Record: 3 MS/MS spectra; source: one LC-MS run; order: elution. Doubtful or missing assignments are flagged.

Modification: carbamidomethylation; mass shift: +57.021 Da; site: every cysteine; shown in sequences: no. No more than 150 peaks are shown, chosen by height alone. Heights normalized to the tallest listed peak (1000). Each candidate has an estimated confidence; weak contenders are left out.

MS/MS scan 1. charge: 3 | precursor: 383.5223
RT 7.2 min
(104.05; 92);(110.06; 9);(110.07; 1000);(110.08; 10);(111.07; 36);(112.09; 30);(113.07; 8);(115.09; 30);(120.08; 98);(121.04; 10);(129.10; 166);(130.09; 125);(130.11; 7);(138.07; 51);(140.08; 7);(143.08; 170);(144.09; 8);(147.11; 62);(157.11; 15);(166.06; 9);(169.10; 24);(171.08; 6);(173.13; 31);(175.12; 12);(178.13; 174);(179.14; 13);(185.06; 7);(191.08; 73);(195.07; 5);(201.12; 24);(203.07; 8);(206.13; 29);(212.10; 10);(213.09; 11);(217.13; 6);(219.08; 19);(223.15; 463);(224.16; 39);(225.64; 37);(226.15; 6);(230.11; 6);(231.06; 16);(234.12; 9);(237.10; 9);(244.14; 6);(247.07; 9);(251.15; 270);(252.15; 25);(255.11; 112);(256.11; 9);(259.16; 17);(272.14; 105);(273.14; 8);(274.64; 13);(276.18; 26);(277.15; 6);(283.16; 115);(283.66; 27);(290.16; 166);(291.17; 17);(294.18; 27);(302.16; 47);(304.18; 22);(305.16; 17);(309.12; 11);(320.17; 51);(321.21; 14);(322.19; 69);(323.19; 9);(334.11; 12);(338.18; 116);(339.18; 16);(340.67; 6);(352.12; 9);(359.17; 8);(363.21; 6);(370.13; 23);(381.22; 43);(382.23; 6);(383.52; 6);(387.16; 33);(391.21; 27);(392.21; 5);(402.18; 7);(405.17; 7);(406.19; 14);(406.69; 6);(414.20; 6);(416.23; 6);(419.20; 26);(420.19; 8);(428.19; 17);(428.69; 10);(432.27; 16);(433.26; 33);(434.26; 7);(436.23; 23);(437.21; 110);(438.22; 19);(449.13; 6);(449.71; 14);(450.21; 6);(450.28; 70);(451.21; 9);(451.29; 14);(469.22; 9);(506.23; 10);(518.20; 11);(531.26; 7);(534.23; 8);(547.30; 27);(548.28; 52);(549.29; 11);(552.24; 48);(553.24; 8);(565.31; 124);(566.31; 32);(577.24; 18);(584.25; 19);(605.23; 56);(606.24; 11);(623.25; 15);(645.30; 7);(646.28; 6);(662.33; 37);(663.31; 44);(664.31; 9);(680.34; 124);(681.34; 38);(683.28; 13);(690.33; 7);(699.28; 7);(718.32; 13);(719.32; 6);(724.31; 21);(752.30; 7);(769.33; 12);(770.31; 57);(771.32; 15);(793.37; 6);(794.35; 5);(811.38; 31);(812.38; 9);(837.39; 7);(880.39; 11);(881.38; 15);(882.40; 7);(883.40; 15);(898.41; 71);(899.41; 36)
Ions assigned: 147.11 y1+ +K | 294.18 y2+ +F | 450.28 y3+ +R | 225.64 y3++ | 565.31 y4+ +D | 283.16 y4++ | 680.34 y5+ +D | 340.67 y5++ | 811.38 y6+ +M | 406.19 y6++ | 898.41 y7+ +S | 449.71 y7++ | 251.15 b2+ +HI | 338.18 b3+ +S | 469.22 b4+ +M | 584.25 b5+ +D | 699.28 b6+ +D | 428.19 b7++ +R | 129.10 y1-H2O+ | 130.09 y1-NH3+ | 277.15 y2-NH3+ | 432.27 y3-H2O+ | 433.26 y3-NH3+ | 217.13 y3-NH3++ | 547.30 y4-H2O+ | 548.28 y4-NH3+ | 274.64 y4-NH3++ | 662.33 y5-H2O+ | 663.31 y5-NH3+ | 793.37 y6-H2O+ | 794.35 y6-NH3+ | 880.39 y7-H2O+ | 881.38 y7-NH3+ | 320.17 b3-H2O+ | 451.21 b4-H2O+ | 223.15 a2+ | 383.52 precursor+++ | 173.13 int. IS-CO | 191.08 int. SM-CO | 201.12 int. IS | 203.07 int. DD-CO | 219.08 int. SM | 231.06 int. DD | 244.14 int. DR-CO | 247.07 int. MD | 272.14 int. DR | 276.18 int. RF-CO | 304.18 int. RF | 334.11 int. SMD | 387.16 int. DDR | 419.20 int. DRF | 449.13 int. SMDD | 518.20 int. MDDR | 534.23 int. DDRF | 104.05 imm(M) | 110.07 imm(H) | 112.09 imm(R-NH3) | 120.08 imm(F) | 111.07 imm(H) M+1 | 130.11 y1-H2O+ M+1 | 224.16 a2+ M+1 | 226.15 y3++ M+1 | 252.15 b2+ M+1 | 273.14 int. DR M+1 | 283.66 y4++ M+1 | 339.18 b3+ M+1 | 406.69 y6++ M+1 | 428.69 b7++ M+1 | 434.26 y3-NH3+ M+1 | 451.29 y3+ M+1 | 549.29 y4-NH3+ M+1 | 566.31 y4+ M+1 | 664.31 y5-NH3+ M+1 | 681.34 y5+ M+1 | 812.38 y6+ M+1 | 899.41 y7+ M+1
Likeliest peptide: HISMDDRFK
Certainty: 0.99

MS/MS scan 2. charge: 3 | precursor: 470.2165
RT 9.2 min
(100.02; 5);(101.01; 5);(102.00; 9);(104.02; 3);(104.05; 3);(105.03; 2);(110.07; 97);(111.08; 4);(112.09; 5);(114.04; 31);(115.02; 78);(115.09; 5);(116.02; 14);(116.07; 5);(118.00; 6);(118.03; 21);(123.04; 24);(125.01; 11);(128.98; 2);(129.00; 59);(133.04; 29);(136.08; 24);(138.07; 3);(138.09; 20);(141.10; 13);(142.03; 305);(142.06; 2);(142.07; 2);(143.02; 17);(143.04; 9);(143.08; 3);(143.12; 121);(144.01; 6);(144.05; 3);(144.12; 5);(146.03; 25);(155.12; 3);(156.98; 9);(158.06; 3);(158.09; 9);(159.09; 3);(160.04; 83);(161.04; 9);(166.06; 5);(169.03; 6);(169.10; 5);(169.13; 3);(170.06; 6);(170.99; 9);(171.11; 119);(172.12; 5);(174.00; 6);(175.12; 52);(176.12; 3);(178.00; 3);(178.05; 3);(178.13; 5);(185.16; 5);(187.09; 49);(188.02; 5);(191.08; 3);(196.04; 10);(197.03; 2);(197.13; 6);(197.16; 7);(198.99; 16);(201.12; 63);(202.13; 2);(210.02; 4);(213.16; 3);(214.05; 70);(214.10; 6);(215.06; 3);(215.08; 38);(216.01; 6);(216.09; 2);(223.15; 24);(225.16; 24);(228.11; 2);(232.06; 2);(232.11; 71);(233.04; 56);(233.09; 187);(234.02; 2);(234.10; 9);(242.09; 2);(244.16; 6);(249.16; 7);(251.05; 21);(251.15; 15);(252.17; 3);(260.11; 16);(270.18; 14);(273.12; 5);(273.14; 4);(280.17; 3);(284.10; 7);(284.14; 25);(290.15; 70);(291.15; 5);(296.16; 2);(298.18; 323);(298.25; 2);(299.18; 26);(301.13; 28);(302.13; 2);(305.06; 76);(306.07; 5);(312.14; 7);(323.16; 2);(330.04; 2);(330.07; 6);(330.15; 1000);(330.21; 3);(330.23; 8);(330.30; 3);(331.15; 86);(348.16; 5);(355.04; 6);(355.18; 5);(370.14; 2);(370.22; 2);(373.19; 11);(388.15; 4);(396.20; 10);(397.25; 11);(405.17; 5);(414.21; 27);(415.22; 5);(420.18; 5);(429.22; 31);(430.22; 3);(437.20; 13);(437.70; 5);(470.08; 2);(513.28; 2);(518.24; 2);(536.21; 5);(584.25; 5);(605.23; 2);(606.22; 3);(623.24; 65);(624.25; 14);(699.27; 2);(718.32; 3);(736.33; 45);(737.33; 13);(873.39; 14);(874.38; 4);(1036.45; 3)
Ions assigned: 175.12 y1+ +R | 290.15 y2+ +D | 405.17 y3+ +D | 623.24 y5+ +SM | 736.33 y6+ +I | 873.39 y7+ +H | 437.20 y7++ | 1036.45 y8+ +Y | 260.11 b2+ +CV | 373.19 b3+ +L | 158.09 y1-NH3+ | 273.12 y2-NH3+ | 388.15 y3-NH3+ | 605.23 y5-H2O+ | 606.22 y5-NH3+ | 718.32 y6-H2O+ | 242.09 b2-H2O+ | 355.18 b3-H2O+ | 518.24 b4-H2O+ | 133.04 a1+ | 232.11 a2+ | 104.05 imm(M) | 110.07 imm(H) | 112.09 imm(R-NH3) | 136.08 imm(Y) | 111.08 imm(H) M+1 | 176.12 y1+ M+1 | 291.15 y2+ M+1 | 437.70 y7++ M+1 | 624.25 y5+ M+1 | 737.33 y6+ M+1
Likeliest peptide: CVLYHISMDDR
Certainty: 0.90

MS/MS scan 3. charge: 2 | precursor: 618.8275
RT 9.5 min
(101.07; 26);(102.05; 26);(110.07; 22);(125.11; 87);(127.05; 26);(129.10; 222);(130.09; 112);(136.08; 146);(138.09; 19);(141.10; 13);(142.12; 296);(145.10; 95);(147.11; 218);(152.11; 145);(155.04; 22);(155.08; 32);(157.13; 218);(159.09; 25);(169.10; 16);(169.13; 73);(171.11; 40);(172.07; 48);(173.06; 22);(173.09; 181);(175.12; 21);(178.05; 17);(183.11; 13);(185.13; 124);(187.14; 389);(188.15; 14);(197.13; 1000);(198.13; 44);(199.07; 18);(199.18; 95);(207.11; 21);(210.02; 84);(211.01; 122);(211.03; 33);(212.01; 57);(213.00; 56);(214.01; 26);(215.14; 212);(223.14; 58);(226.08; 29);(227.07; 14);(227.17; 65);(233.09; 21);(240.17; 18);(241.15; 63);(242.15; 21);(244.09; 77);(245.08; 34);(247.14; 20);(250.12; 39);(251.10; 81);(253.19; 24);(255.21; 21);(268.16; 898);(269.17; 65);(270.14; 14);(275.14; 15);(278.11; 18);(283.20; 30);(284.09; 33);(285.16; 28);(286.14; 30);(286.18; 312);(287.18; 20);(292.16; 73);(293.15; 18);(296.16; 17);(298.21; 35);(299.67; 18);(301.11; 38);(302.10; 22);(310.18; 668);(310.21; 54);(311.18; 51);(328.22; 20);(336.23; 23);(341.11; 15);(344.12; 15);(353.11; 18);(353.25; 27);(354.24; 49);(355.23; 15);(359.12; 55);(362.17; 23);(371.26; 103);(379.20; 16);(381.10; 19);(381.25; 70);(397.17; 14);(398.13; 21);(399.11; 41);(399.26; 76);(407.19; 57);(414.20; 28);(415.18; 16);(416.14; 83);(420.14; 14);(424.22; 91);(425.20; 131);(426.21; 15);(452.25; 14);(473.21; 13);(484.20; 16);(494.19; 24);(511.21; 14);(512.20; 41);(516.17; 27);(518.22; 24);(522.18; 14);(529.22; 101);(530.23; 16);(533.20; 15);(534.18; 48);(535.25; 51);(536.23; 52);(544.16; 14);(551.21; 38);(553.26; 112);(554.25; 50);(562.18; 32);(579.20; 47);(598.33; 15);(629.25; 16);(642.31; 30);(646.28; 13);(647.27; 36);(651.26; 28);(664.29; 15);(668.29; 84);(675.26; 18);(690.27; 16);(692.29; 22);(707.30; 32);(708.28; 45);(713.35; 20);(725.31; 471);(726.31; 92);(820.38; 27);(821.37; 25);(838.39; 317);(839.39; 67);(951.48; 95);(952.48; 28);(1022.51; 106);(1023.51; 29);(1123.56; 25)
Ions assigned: 147.11 y1+ +K | 310.18 y2+ +Y | 425.20 y3+ +N(deam) | 554.25 y4+ +E | 668.29 y5+ +N | 725.31 y6+ +G | 838.39 y7+ +L | 951.48 y8+ +L | 1022.51 y9+ +A | 1123.56 y10+ +T | 215.14 b2+ +LT | 286.18 b3+ +A | 399.26 b4+ +L | 129.10 y1-H2O+ | 130.09 y1-NH3+ | 292.16 y2-H2O+ | 293.15 y2-NH3+ | 407.19 y3-H2O+ | 536.23 y4-H2O+ | 651.26 y5-NH3+ | 707.30 y6-H2O+ | 708.28 y6-NH3+ | 820.38 y7-H2O+ | 821.37 y7-NH3+ | 197.13 b2-H2O+ | 268.16 b3-H2O+ | 381.25 b4-H2O+ | 187.14 a2+ | 371.26 a4+ | 145.10 int. TA-CO | 155.08 int. TA-H2O | 157.13 int. AL-CO | 171.11 int. LG | 172.07 int. GN | 173.09 int. TA | 185.13 int. AL | 199.18 int. LL-CO | 226.08 int. NE-H2O | 227.07 int. EN(deam)-H2O | 227.17 int. LL | 244.09 int. NE | 245.08 int. EN(deam) | 285.16 int. LGN | 298.21 int. ALL | 301.11 int. GNE | 341.11 int. NEN(deam)-H2O | 355.23 int. ALLG | 359.12 int. NEN(deam) | 414.20 int. LGNE | 416.14 int. GNEN(deam) | 522.18 int. NEN(deam)Y | 102.05 imm(E) | 136.08 imm(Y) | 188.15 a2+ M+1 | 198.13 b2-H2O+ M+1 | 269.17 b3-H2O+ M+1 | 287.18 b3+ M+1 | 311.18 y2+ M+1 | 426.21 y3+ M+1 | 726.31 y6+ M+1 | 839.39 y7+ M+1 | 952.48 y8+ M+1 | 1023.51 y9+ M+1
Likeliest peptide: LTALLGNEN(deam)YK
Certainty: 0.80
Other contenders: LTALLGN(deam)ENYK (0.20)
The fragments leave the site open.

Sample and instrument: Sample species: Mus musculus. Sample conditions: material: purified KIF3A/KIF3B/KAP3 protein complex; treatment: cross-linked with DSSO. Enzymatic digestion was performed using trypsin. Spectra were acquired by HCD fragmentation; the instrument was Q Exactive.